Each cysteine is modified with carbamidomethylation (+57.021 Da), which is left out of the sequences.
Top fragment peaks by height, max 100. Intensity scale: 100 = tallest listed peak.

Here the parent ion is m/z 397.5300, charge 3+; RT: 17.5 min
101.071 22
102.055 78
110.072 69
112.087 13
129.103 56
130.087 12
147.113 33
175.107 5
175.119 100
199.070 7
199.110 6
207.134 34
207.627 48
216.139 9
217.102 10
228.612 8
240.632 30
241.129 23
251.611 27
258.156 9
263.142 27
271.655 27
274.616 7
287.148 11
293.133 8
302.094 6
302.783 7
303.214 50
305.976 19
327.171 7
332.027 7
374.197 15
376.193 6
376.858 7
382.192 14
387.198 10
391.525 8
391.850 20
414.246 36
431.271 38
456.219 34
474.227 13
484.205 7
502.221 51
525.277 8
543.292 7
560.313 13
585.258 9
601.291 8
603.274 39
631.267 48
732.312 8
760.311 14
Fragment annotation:
101.071 → imm(Q)
102.055 → imm(E)
112.087 → imm(R-NH3)
175.119 → y(1)
207.627 → y(3)-NH3++
216.139 → y(3)++
241.129 → b(2)-NH3
258.156 → b(2)
271.655 → y(4)-H2O++
303.214 → y(2)
387.198 → b(3)
391.525 → precursor-H2O+++
391.850 → precursor-NH3+++
414.246 → y(3)-NH3
431.271 → y(3)
474.227 → a(4)
502.221 → b(4)
543.292 → y(4)-NH3
560.313 → y(4)
603.274 → a(5)
631.267 → b(5)
732.312 → a(6)
760.311 → b(6)
Best candidate: TRES[Formyl]EEQKR (65%)

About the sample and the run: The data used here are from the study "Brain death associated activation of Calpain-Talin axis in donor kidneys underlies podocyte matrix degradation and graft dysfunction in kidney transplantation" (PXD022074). The sample comes from Homo sapiens. The study asks whether proteolytic degradation of podocyte cytoskeletal proteins in kidneys donated after brain death relates to post-transplant graft dysfunction. Pooled donor kidney biopsies from suboptimal and good outcome groups were separated by SDS-PAGE, and gel lanes were cut into slices for protein topography and migration analysis (PROTOMAP). Each pool was run in two aliquot lanes. Digestion enzyme: trypsin. The mass spectrometer used for acquisition was Q Exactive HF.